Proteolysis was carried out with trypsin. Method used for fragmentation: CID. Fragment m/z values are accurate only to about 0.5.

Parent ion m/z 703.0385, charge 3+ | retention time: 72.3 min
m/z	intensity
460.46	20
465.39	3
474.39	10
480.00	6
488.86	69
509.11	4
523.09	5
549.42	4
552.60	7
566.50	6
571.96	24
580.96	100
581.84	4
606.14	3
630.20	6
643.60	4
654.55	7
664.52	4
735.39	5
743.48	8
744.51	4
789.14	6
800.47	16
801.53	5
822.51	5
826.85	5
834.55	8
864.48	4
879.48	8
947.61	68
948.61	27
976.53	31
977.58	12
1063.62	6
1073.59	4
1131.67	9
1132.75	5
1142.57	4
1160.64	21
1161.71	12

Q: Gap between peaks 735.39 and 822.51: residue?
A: The spacing comes out at 87.12. That corresponds to serine (S), residue mass 87.03.

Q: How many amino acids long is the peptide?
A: Length: 20 residues.

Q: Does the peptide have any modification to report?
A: Negative.

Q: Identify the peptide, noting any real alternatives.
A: {"GRGVLFLGFPSPGSADNFLR": "near certain"}

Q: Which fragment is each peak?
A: b9²⁺ (474.39); y9²⁺ (488.86); y4 (549.42); b11²⁺ (566.50); y11-H2O²⁺ (571.96); y11²⁺ (580.96); b13²⁺ (643.60); y12²⁺ (654.55); y5 (664.52); y6 (735.39); b7 (743.48); b7 13C (744.51); b8 (800.47); b8 13C (801.53); y7 (822.51); y8 (879.48); b9 or y18²⁺ (947.61); y9 (976.53); y9 13C (977.58); y10 (1063.62); b11 (1131.67); b11 13C (1132.75); y11-H2O (1142.57); y11 (1160.64); y11 13C (1161.71)

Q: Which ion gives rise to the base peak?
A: The signal at m/z 580.96 is annotated y11²⁺: the last 11 residues (PSPGSADNFLR), charge 2+.

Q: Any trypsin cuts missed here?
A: Yes, 1: after R2.

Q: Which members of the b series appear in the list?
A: b7, b8, b9, b11 and b13.

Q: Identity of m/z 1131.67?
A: The signal at m/z 1131.67 is annotated b11: the first 11 residues (GRGVLFLGFPS), charge 1+.